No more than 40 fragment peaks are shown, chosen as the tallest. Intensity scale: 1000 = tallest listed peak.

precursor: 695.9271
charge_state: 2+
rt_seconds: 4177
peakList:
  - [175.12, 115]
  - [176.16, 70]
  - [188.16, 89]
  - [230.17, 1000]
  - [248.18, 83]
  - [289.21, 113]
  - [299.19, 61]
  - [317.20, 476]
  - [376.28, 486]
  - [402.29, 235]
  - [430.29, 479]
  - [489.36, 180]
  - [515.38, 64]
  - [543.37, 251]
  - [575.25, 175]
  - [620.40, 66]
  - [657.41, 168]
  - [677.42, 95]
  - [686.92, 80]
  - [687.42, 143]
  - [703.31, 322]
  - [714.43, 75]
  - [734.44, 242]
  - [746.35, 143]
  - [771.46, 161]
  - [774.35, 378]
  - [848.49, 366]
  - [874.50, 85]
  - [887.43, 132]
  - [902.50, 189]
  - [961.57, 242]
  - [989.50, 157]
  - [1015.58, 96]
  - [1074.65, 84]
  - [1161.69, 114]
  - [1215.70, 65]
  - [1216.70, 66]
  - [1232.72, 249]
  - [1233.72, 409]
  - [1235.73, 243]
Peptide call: [TMT6plex]-SIINGGMLK[TMT6plex], 99%
Error: -1.7 ppm
Intensity explained: 65%
Bond coverage: 8 of 8
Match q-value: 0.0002
Protein match: GEO08380p1 (RPA3, Q9VYW3)
Location: 8-16
Organism: Drosophila melanogaster
Measured neutral mass: 1389.840 Da
Identified fragments: 376.28 (y1 +K[TMT6plex]), 489.36 (y2 +L), 620.40 (y3 +M), 677.42 (y4 +G), 734.44 (y5 +G), 848.49 (y6 +N), 961.57 (y7 +I), 1074.65 (y8 +I), 317.20 (b1 +[TMT6plex]-S), 430.29 (b2 +I), 543.37 (b3 +I), 657.41 (b4 +N), 714.43 (b5 +G), 771.46 (b6 +G), 902.50 (b7 +M), 1015.58 (b8 +L), 289.21 (a1), 402.29 (a2), 515.38 (a3), 874.50 (a7), 686.92 (parent-H2O(2+)), 687.42 (parent-NH3(2+)), 230.17 (tag ion)

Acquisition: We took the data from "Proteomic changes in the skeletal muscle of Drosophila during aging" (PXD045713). The material is from Drosophila melanogaster. Sample conditions: run type: fraction series; strain: w1118; material: thorax (skeletal muscle), male; mixed conditions: age 1 week and 8 weeks; fraction: 11. Proteins were digested with trypsin. Setup: Orbitrap Fusion, HCD.